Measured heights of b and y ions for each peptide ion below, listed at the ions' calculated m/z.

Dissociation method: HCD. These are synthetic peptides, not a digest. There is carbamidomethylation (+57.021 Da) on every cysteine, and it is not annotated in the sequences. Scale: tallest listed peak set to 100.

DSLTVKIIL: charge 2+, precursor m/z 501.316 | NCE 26
132.10 / 62 = y_1,
203.07 / 23 = b_2,
245.19 / 21 = y_2,
316.15 / 10 = b_3,
400.29 / 10 = y_7++,
417.20 / 19 = b_4,
443.80 / 2 = y_8++,
486.36 / 18 = y_4,
516.27 / 10 = b_5,
585.43 / 34 = y_5,
644.36 / 10 = b_6,
686.48 / 74 = y_6,
757.45 / 100 = b_7,
799.57 / 20 = y_7,
870.53 / 54 = b_8

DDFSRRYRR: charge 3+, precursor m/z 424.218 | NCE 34
166.11 / 1 = y_2++,
175.12 / 100 = y_1,
231.06 / 13 = b_2,
247.65 / 4 = y_3++,
325.70 / 4 = y_4++,
331.22 / 2 = y_2,
378.13 / 2 = b_3,
389.19 / 9 = b_6++,
447.26 / 2 = y_6++,
494.28 / 6 = y_3,
548.77 / 33 = b_8++,
578.31 / 4 = y_8++

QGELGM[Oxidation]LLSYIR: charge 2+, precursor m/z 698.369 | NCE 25
175.12 / 30 = y_1,
186.09 / 15 = b_2,
288.20 / 19 = y_2,
315.13 / 50 = b_3,
428.21 / 16 = b_4,
451.27 / 29 = y_3,
456.25 / 3 = y_7++,
484.77 / 3 = y_8++,
485.24 / 2 = b_5,
538.30 / 100 = y_4,
541.31 / 16 = y_9++,
605.83 / 5 = y_10++,
632.27 / 4 = b_6,
634.34 / 3 = y_11++,
651.38 / 59 = y_5,
745.35 / 6 = b_7,
764.47 / 54 = y_6,
858.44 / 8 = b_8,
911.50 / 22 = y_7,
945.47 / 3 = b_9,
968.52 / 97 = y_8,
1081.61 / 32 = y_9,
1108.53 / 2 = b_10,
1210.65 / 9 = y_10,
1221.62 / 3 = b_11,
1267.67 / 7 = y_11

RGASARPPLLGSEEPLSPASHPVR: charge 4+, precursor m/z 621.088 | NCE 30
175.12 / 5 = y_1,
254.65 / 1 = y_4++,
298.17 / 5 = y_5++,
333.69 / 2 = y_6++,
371.24 / 12 = y_3,
382.21 / 21 = y_7++,
425.73 / 7 = y_8++,
453.77 / 2 = b_9++,
508.30 / 4 = y_4,
510.31 / 4 = b_10++,
530.80 / 3 = y_10++,
538.82 / 4 = b_11++,
573.64 / 2 = b_17+++,
582.34 / 6 = b_12++,
595.32 / 8 = y_11++,
595.33 / 8 = y_5,
599.34 / 2 = b_6,
646.86 / 25 = b_13++,
666.37 / 8 = y_6,
711.38 / 100 = b_14++,
759.90 / 3 = b_15++,
763.42 / 39 = y_7,
816.45 / 13 = b_16++,
850.45 / 20 = y_8,
859.96 / 11 = b_17++,
963.54 / 3 = y_9,
987.52 / 1 = b_20++,
1060.59 / 3 = y_10

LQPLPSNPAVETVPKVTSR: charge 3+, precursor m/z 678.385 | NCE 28
175.12 / 1 = y_1,
242.15 / 37 = b_2,
339.20 / 2 = b_3,
344.21 / 2 = y_6++,
363.20 / 2 = y_3,
452.29 / 1 = b_4,
558.32 / 1 = y_10++,
642.37 / 9 = y_12++,
687.41 / 11 = y_6,
699.39 / 5 = y_13++,
742.91 / 4 = y_14++,
786.48 / 2 = y_7,
791.43 / 100 = y_15++,
847.98 / 6 = y_16++,
887.53 / 4 = y_8,
896.50 / 84 = y_17++,
1016.57 / 7 = y_9,
1017.57 / 3 = b_10,
1115.64 / 3 = y_10,
1186.68 / 2 = y_11,
1283.73 / 12 = y_12

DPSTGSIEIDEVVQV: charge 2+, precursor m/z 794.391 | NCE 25
246.14 / 100 = y_2,
345.21 / 36 = y_3,
787.35 / 22 = b_8,
1144.50 / 65 = b_11,
1243.57 / 76 = b_12,
1342.64 / 51 = b_13

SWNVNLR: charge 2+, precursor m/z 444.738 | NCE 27
175.12 / 3 = y_1,
274.12 / 29 = b_2,
288.20 / 2 = y_2,
308.18 / 1 = y_5++,
388.16 / 4 = b_3,
401.22 / 2 = y_6++,
402.25 / 11 = y_3,
487.23 / 1 = b_4,
501.31 / 17 = y_4,
615.36 / 100 = y_5,
801.44 / 1 = y_6

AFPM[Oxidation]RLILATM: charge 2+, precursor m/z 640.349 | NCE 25
150.06 / 13 = y_1,
219.11 / 12 = b_2,
251.11 / 41 = y_2,
322.14 / 8 = y_3,
423.24 / 3 = b_7++,
435.23 / 5 = y_4,
479.78 / 13 = b_8++,
515.30 / 14 = b_9++,
531.30 / 100 = y_9++,
548.31 / 1 = y_5,
565.82 / 10 = b_10++,
604.83 / 3 = y_10++,
732.39 / 3 = b_6,
817.50 / 2 = y_7,
845.47 / 20 = b_7,
958.55 / 19 = b_8,
964.53 / 1 = y_8,
1029.59 / 27 = b_9,
1061.58 / 29 = y_9,
1130.64 / 5 = b_10

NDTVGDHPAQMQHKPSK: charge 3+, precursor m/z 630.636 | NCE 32
147.11 / 5 = y_1,
230.08 / 46 = b_2,
234.14 / 5 = y_2,
298.68 / 1 = y_5++,
331.12 / 18 = b_3,
331.20 / 48 = y_3,
459.29 / 10 = y_4,
576.30 / 27 = y_10++,
596.35 / 5 = y_5,
644.83 / 35 = y_11++,
702.35 / 8 = y_12++,
724.41 / 5 = y_6,
730.86 / 100 = y_13++,
739.30 / 1 = b_7,
780.39 / 69 = y_14++,
830.91 / 74 = y_15++,
855.45 / 5 = y_7,
888.43 / 20 = y_16++,
983.51 / 3 = y_8,
1035.45 / 1 = b_10,
1054.55 / 3 = y_9,
1151.60 / 21 = y_10